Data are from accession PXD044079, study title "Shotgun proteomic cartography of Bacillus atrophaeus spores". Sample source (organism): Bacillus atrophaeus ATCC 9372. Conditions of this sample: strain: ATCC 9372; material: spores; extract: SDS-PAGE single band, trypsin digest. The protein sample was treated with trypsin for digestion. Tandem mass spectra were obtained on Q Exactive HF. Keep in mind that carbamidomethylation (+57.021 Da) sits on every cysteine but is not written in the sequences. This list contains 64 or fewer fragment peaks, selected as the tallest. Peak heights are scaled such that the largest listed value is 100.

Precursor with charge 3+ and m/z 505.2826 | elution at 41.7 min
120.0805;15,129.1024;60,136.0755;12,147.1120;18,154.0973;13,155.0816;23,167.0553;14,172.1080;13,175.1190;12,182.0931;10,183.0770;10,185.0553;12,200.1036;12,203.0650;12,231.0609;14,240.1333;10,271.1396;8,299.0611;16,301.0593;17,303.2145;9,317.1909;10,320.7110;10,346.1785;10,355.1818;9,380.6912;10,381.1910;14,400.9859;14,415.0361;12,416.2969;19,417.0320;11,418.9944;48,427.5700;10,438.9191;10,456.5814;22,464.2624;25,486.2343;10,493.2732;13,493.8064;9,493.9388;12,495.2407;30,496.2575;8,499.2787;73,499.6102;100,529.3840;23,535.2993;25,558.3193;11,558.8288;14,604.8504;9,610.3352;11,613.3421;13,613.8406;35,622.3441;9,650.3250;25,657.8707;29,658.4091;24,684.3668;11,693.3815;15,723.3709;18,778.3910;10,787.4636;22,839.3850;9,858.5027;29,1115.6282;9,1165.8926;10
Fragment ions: 147.1120 y1 +K | 303.2145 y2 +R | 416.2969 y3 +L | 529.3840 y4 +L | 787.4636 y6 +EE | 858.5027 y7 +A | 493.8064 y8^2 +K | 1115.6282 y9 +E | 558.3193 y9^2 | 622.3441 y10^2 +Q | 657.8707 y11^2 +A | 438.9191 y11^3 | 693.3815 y12^2 +A | 200.1036 b2 +QA | 271.1396 b3 +A | 684.3668 b12^2 | 129.1024 y1-H2O | 320.7110 y5-H2O^2 | 613.3421 y10-H2O^2 | 613.8406 y10-NH3^2 | 182.0931 b2-H2O | 183.0770 b2-NH3 | 381.1910 b4-H2O | 355.1818 b7-H2O^2 | 839.3850 b8-NH3 | 172.1080 a2 | 499.2787 precursor-H2O^3 | 499.6102 precursor-NH3^3
Best match: QAAQEKAEELLRK, 99%
Chemical formula: C64H112N20O22
Calculated mass: 1512.8260 Da
Precursor error: -0.0 ppm
Matched intensity: 52%
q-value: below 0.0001
Organism: Bacillus atrophaeus
Neutral mass: 1512.826 Da